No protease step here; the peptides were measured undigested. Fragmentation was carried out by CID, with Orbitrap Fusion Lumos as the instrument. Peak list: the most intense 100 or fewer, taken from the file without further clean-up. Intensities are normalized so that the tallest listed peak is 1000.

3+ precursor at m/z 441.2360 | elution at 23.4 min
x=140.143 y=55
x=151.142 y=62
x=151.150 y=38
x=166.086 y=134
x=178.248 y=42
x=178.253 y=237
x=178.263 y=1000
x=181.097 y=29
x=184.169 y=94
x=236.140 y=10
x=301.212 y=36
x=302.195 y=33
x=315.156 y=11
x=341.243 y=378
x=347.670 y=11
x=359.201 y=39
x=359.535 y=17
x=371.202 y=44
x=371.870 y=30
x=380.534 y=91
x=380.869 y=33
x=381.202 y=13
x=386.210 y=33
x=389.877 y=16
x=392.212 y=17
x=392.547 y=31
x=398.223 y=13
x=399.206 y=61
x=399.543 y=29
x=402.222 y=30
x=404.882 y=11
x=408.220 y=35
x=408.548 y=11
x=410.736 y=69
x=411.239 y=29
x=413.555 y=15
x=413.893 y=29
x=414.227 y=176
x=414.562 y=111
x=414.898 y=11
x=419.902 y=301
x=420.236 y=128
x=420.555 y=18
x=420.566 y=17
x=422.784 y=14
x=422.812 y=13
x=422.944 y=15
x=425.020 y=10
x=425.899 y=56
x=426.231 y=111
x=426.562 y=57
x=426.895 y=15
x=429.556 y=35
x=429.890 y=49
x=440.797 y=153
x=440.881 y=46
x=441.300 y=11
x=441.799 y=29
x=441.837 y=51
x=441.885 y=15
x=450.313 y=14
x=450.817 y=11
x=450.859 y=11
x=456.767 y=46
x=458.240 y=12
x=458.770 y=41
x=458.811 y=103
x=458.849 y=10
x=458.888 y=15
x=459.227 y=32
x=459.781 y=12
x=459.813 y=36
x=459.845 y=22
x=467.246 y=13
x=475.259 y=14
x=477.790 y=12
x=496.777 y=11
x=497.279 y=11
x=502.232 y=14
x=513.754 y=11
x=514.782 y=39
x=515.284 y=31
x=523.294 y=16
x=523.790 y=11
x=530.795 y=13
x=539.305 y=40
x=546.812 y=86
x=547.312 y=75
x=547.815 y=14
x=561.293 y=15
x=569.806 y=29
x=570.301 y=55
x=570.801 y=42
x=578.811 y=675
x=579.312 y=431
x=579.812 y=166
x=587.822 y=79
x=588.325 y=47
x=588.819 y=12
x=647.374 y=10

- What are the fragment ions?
  - 166.086: y1 +F
- 410.736: y6(2+)
- 475.259: y7(2+) +E
- 539.305: y8(2+) +K
- 502.232: b4
- 458.240: b7(2+) +KRE
- 514.782: b8(2+) +L
- 578.811: b9(2+) +Q
- 402.222: y6-NH3(2+)
- 530.795: y8-NH3(2+)
- 181.097: b2-CH4SO
- 569.806: b9-H2O(2+)
- 570.301: b9-NH3(2+)
- 419.902: precursor-CH4SO(3+)
- 411.239: y6(2+) iso1
- 420.236: precursor-CH4SO(3+) iso1
- 420.566: precursor-CH4SO(3+) iso2
- 515.284: b8(2+) iso1
- 570.801: b9-NH3(2+) iso1
- 579.312: b9(2+) iso1
- 579.812: b9(2+) iso2

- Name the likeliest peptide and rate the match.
  M[+15.9949]PKEKRELQF (0.99)

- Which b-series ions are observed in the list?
  b4, b7, b8 and b9.

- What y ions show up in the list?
  y1, y6, y7 and y8.